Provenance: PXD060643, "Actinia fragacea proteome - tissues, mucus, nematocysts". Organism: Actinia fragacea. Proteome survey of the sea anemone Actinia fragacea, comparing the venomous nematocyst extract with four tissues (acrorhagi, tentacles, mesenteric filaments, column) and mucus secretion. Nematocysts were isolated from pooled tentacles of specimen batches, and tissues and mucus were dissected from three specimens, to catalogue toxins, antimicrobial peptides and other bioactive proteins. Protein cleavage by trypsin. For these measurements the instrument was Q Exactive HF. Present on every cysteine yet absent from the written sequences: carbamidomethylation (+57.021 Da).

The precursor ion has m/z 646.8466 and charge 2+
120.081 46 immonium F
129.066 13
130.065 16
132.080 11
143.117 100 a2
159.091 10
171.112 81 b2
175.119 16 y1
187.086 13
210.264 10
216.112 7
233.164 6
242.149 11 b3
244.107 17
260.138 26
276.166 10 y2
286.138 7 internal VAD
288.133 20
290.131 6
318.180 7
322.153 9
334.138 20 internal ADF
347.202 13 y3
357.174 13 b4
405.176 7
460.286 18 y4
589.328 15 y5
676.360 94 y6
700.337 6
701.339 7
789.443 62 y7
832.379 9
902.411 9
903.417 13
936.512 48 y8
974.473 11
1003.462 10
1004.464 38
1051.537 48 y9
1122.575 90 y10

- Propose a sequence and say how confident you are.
  AVADFLSELATR
Confidence: high
Lower-ranked matches: none

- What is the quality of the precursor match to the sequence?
  By calculation the m/z is 646.8459, which means an error of +1.1 ppm.

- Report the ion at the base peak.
  That peak, m/z 143.117, is a2: the first 2 residues (AV), charge 1+, minus CO.